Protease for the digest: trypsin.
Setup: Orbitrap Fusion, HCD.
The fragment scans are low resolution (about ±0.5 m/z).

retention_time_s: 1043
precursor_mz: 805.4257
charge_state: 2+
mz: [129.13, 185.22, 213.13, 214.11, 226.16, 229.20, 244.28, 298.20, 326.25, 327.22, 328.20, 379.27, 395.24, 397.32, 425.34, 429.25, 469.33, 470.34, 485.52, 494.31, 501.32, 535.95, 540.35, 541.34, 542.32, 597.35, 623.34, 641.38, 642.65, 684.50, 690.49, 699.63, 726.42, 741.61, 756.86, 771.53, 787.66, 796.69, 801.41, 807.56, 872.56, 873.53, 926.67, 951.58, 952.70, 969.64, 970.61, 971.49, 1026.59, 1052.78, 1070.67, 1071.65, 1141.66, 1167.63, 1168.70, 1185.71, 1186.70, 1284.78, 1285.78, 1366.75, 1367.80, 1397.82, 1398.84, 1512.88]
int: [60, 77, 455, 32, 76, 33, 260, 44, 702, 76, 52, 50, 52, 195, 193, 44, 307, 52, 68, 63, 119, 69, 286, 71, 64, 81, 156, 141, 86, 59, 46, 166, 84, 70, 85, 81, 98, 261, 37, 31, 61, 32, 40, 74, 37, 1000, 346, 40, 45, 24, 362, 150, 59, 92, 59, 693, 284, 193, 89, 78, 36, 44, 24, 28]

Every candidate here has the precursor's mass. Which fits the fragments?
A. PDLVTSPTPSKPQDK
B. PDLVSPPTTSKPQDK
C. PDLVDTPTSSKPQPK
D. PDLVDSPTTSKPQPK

Best fit: C

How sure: very strong, 99%
Peak labels: y1-H2O (129.13), a2 (185.22), b2 (213.13), y2-H2O (226.16), y2 (244.28), a3 (298.20), b3 (326.25), a4 (397.32), b4 (425.34), y4 (469.33), y4 M+1 (470.34), y9 2+ (485.52), y10 2+ (535.95), b5 (540.35), b5 M+1 (541.34), y5 (597.35), b6-H2O (623.34), b6 (641.38), y6 (684.50), y13-H2O 2+ (690.49), y13 2+ (699.63), y14 2+ (756.86), y7 (771.53), parent-H2O 2+ (796.69), y8 (872.56), y8 M+1 (873.53), b9 (926.67), y9-H2O (951.58), y9-H2O M+1 (952.70), y9 (969.64), y9 M+1 (970.61), y10-H2O (1052.78), y10 (1070.67), y10 M+1 (1071.65), b11 (1141.66), y11-H2O (1167.63), y11 (1185.71), y11 M+1 (1186.70), y12 (1284.78), y12 M+1 (1285.78), b13 (1366.75), b13 M+1 (1367.80), y13 (1397.82), y13 M+1 (1398.84), y14 (1512.88)